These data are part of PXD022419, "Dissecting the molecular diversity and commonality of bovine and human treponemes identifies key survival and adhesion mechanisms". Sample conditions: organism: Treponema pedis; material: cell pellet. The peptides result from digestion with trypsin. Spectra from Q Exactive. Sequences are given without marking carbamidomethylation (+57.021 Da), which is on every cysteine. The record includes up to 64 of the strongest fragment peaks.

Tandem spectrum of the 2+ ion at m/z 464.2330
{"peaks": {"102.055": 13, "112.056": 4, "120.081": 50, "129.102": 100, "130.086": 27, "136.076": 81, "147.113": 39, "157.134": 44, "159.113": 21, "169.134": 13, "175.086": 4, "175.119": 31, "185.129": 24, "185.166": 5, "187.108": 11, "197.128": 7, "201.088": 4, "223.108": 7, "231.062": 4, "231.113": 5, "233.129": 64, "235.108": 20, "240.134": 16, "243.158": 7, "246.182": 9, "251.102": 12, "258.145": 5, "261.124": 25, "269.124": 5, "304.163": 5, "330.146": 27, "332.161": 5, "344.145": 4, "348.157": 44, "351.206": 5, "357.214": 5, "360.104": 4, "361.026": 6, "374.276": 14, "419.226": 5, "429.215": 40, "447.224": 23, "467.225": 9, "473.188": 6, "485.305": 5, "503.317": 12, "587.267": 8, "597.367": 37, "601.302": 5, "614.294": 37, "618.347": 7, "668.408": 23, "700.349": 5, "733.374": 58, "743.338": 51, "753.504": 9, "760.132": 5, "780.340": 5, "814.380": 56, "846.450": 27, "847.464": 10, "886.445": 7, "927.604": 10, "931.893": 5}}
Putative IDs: {"LAEFYER": "confident"}
Precursor error: +1.8 ppm
Bonds covered: 6 of 6
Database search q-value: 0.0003
Residues whose order the peaks leave open: none
Peak assignments: 102.055 E immonium, 120.081 F immonium, 136.076 Y immonium, 157.134 a2, 175.119 y1, 185.129 b2, 304.163 y2, 330.146 internal AEF-H2O, 348.157 internal AEF, 467.225 y3, 614.294 y4, 743.338 y5, 814.380 y6